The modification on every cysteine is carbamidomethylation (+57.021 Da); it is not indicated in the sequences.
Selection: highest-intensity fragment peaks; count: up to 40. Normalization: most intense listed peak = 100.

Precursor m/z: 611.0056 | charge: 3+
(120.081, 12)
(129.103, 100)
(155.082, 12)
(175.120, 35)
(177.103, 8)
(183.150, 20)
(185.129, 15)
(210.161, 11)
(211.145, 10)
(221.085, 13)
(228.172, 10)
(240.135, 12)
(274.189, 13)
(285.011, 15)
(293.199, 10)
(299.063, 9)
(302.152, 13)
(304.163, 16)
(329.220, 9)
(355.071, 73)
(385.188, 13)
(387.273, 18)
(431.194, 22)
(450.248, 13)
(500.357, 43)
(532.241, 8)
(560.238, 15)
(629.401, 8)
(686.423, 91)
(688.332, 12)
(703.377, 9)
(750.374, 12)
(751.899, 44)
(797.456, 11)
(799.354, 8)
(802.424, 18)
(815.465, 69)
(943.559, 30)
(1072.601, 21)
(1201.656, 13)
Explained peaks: 175.120: y1 +R, 274.189: y2 +V, 387.273: y3 +L, 500.357: y4 +L, 629.401: y5 +E, 686.423: y6 +G, 815.465: y7 +E, 943.559: y8 +K, 1072.601: y9 +E, 1201.656: y10 +E, 703.377: y12 2+ +GF, 751.899: y13 2+ +P, 802.424: y14 2+ +T, 228.172: b2 +KV, 329.220: b3 +T, 797.456: y7-H2O, 210.161: b2-H2O, 211.145: b2-NH3, 155.082: int. PG, 302.152: int. PGF, 431.194: int. PGFE, 560.238: int. PGFEE, 688.332: int. PGFEEK, 120.081: immonium F
Interpretation: KVTPGFEEKEGELLVR
Match confidence: 99%
Not ruled out: nothing close
Modifications: none
Molecular formula: C82H135N21O26
Calculated mass: 1829.9887 Da
Error: +3.4 ppm
Protein's organism: Homo sapiens
Precursor neutral mass: 1829.995 Da
Residues whose order the peaks leave open: K1-V2, G5-F6

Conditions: Organism: Homo sapiens. The experiment used HCD for fragmentation.